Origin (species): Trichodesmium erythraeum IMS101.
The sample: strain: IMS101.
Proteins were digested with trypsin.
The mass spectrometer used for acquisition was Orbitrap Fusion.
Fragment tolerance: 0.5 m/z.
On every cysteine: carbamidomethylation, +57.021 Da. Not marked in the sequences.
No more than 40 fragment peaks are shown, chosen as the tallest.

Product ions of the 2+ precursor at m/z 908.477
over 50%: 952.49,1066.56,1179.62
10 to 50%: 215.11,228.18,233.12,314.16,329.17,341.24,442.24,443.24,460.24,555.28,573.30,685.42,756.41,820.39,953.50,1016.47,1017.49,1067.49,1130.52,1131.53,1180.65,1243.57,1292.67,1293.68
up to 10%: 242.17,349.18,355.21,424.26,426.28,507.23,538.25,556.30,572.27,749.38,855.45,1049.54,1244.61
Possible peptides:
* MTVQLINPVAIEQGM[Oxidation]R, probability 0.99
Calculated mass: 1814.9383 Da | Explained intensity: 40% | Cleavages seen: 8 of 15 | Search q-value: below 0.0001 | Protein: Elongation factor Tu (tuf, Q118Z2) | Taxon: Trichodesmium erythraeum | Stretches of unproven order: M1-T2, V3-Q4, P8-V9, I11-E12, Q13-R16
What each peak is: 215.11 b2-H2O | 233.12 b2 | 314.16 b3-H2O | 442.24 b4-H2O | 443.24 b4-NH3 | 460.24 b4 | 507.23 y4 | 555.28 b5-H2O | 573.30 b5 | 749.38 y6 | 820.39 y7 | 1016.47 y9 | 1017.49 y9 13C | 1049.54 b10-H2O | 1130.52 y10 | 1131.53 y10 13C | 1243.57 y11 | 1244.61 y11 13C | 1292.67 b12-NH3 | 1293.68 b12-NH3 13C